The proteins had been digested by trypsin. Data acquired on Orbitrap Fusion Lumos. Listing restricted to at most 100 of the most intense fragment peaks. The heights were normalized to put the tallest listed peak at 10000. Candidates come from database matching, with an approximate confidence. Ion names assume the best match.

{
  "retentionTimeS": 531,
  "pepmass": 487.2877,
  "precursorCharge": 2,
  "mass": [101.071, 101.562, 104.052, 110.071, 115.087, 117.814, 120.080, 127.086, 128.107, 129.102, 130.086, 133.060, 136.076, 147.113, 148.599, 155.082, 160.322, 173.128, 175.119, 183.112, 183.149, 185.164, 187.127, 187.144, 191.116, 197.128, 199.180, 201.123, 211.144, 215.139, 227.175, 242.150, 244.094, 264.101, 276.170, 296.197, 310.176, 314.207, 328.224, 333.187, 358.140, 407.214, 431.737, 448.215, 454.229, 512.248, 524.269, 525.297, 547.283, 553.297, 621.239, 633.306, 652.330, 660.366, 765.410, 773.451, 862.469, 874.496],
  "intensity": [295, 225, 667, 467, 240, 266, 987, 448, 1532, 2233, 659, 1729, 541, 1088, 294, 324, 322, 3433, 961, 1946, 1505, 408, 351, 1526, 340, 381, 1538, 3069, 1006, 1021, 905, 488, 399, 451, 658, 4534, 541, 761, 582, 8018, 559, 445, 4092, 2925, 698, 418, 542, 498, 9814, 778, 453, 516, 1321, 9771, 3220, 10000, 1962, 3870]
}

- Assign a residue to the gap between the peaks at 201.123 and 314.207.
  The gap amounts to 113.084; the matching residue is leucine or isoleucine (L/I) at residue mass 113.084.

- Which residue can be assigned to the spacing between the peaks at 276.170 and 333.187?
  Observed 57.017, residue mass 57.021, matched to glycine (G).

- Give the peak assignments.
  173.13 -> a(2), 175.12 -> y(1), 183.11 -> b(2)-H2O, 187.14 -> TL-CO internal, 197.13 -> TL-H2O internal, 199.18 -> LL-CO internal, 201.12 -> b(2), 215.14 -> TL internal, 227.18 -> LL internal, 276.17 -> y(2), 296.20 -> b(3)-H2O, 314.21 -> b(3), 328.22 -> TLL internal, 333.19 -> y(3), 448.22 -> y(4), 547.28 -> y(5), 660.37 -> y(6), 773.45 -> y(7), 874.50 -> y(8)

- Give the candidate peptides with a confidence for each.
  {"VTLLVDGTR": "high, 99%"}

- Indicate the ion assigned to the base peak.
  The annotation at m/z 773.451 is y(7), which stands for the last 7 residues (LLVDGTR), charge 1+.